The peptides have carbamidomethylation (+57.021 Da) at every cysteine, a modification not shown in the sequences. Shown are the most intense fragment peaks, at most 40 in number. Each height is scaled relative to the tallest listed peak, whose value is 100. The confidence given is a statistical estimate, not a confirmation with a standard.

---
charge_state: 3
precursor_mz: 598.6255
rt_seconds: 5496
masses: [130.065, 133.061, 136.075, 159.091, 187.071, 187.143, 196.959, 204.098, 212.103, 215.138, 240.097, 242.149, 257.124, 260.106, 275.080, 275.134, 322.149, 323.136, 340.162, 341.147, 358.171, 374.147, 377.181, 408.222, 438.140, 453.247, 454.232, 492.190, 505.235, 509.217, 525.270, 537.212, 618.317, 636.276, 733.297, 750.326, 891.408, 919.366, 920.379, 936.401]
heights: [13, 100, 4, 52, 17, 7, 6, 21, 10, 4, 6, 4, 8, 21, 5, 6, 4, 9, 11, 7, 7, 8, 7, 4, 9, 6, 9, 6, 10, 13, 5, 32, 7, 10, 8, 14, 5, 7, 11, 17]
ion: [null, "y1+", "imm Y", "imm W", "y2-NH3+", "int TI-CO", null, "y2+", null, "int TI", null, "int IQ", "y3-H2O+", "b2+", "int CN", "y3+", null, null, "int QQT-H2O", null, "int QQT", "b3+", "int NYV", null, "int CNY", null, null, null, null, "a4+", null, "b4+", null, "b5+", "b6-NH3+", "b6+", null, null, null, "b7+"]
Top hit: VCNYVNWIQQTIAAN
Certainty: 0.99
Modifications: only the fixed ones; Calculated mass: 1792.8567 Da; Intensity explained: 75%; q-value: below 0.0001; Source protein: Trypsin (P00761); Organism: Sus scrofa; Order not shown by the fragments: V1-C2, I8-I12

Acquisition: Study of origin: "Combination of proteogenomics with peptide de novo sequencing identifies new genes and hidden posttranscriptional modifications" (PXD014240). Species of origin: Sordaria macrospora. Recorded for this sample: strain: R19027 (wild type); genotype: wild type; genome: PRJNA391581; material: mycelium; time: 7 days; medium: BMM liquid medium; method: trypsin digestion, pH 8. Proteins were cut into peptides with trypsin.